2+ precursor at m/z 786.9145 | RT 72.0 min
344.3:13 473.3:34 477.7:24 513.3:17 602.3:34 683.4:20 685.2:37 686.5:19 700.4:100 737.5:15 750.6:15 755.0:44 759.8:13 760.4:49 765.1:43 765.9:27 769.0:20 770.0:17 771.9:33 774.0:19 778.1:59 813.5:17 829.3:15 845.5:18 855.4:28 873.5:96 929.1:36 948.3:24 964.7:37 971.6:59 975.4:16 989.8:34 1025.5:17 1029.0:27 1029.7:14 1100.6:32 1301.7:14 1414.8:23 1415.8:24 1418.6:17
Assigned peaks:
344.3 b1+
473.3 b2+
602.3 b3+
683.4 y6-NH3+
700.4 y6+
760.4 b5+
778.1 precursor-H2O++
813.5 y7+
845.5 a6+
855.4 b6-H2O+
873.5 b6+
971.6 y9+
1100.6 y10+
1301.7 b10+
Hits: {"[TMT6plex]-NEEGTLPPFSPR": 0.99}
PTMs: a TMT 6/10/11-plex tag on the N-terminus
Chemical formula: C67[13C]4H110N17[15N]O22
Theoretical neutral mass: 1571.8147 Da
Bond coverage: 6 of 11
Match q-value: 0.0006
From protein: C2 domain-containing protein 3 (C2CD3, Q4AC94)
Protein positions: 967-978
Organism: Homo sapiens
Residues whose order the peaks leave open: G4-T5, P7-S10, P11-R12

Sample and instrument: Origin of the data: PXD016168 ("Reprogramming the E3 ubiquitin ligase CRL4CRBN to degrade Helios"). Taxon: Homo sapiens. Recorded for this sample: run type: fraction series; strain: Jurkat; material: cells; health: T-cell acute lymphoblastic leukemia cell line; time: 4 hours; tmt channels: vehicle (DMSO) x3, ALV1 1 µM, ALV2 1 µM; fraction: 7. The peptides result from digestion with trypsin. Instrument and fragmentation method: Orbitrap Fusion Lumos, CID. Fragment masses are of low resolution, good to about 0.5 m/z.